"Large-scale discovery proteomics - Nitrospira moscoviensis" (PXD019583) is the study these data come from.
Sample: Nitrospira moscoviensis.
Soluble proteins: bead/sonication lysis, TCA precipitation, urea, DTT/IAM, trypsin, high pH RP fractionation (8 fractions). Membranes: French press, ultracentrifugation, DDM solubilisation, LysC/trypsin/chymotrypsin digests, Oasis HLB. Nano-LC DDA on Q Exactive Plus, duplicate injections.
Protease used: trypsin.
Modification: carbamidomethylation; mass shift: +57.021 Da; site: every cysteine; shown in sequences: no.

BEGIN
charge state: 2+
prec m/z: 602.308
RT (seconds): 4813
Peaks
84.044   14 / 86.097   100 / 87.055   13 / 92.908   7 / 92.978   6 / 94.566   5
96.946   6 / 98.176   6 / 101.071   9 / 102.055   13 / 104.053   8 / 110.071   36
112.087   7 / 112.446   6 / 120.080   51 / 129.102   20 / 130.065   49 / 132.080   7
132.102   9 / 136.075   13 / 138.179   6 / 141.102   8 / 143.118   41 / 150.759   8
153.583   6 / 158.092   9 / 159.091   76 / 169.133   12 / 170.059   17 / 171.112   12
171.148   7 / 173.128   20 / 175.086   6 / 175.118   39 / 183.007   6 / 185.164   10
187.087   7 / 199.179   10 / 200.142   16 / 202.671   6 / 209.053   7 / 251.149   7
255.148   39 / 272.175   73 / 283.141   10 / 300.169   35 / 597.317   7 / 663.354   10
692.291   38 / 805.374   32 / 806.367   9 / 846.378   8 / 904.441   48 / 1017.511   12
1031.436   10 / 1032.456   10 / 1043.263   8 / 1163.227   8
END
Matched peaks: 175.12: y1 +R | 692.29: y6 | 805.37: y7 +L | 904.44: y8 +V | 300.17: b2 +WL | 158.09: y1-NH3 | 272.18: a2 | 143.12: int. LG-CO | 171.11: int. LG | 86.10: immonium L/I | 112.09: immonium R-NH3 | 159.09: immonium W
Call: WLVLGCGWGR [0.99]
Molecular formula: C56H82N16O12S; Matched intensity: 47%; Taxon: Nitrospira moscoviensis; Precursor neutral mass: 1202.601 Da; Order not fixed by the main ion series: W1-L2, G5-G9